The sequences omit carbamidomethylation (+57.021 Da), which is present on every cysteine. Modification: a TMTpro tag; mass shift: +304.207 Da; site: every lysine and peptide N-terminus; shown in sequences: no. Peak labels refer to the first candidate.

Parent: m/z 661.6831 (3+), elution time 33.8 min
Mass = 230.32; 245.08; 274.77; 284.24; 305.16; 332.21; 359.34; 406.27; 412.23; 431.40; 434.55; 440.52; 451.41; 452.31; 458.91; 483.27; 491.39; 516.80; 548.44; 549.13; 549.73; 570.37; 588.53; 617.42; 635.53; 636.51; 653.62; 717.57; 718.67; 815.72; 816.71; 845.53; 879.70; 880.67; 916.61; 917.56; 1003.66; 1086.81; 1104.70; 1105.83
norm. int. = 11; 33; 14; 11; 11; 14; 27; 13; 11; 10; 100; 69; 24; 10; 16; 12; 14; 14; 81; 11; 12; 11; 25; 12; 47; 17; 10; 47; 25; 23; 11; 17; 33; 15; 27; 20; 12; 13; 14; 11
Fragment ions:
434.55 → b1
548.44 → y2
440.52 → y5++
717.57 → b4
635.53 → y3
879.70 → y5
916.61 → b6
588.53 → b3
451.41 → y1
636.51 → y3 isotope
845.53 → b5
458.91 → b6++
880.67 → y5 isotope
274.77 → y2++
1104.70 → b8
406.27 → a1
1003.66 → b7
1105.83 → b8 isotope
452.31 → y1 isotope
Proposed peptide: EPGEQASTPM[+15.9949]SPK
Estimated probability: 99%
Modifications: oxidation on M10
Elemental formula: C72[13C]14H141N17[15N]4O29S
Monoisotopic mass: 1982.0276 Da
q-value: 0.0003
Precursor neutral mass: 1982.027 Da
Stretches of unproven order: P2-G3, P9-M10

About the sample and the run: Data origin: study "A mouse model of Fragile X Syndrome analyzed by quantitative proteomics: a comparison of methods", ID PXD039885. In terms of species, the sample is from Mus musculus. Cryopulverized cerebellum lysed by sonication, DTT/CAA, SP3 cleanup and on-bead Trypsin/LysC digestion; TMTpro labeling and high pH reverse phase fractionation; EASY-nLC 1200, 50 cm EASY-Spray column, Orbitrap Eclipse with MS2, SPS-MS3 or RTS-MS3 acquisition. Conditions of this sample: material: cerebellum; tmt mix: wild type and Fmr1 knockout. Digestion of the proteins employed trypsin. Instrument: Orbitrap Eclipse; fragmentation: HCD. MS2 resolution: low (0.5 m/z tolerance).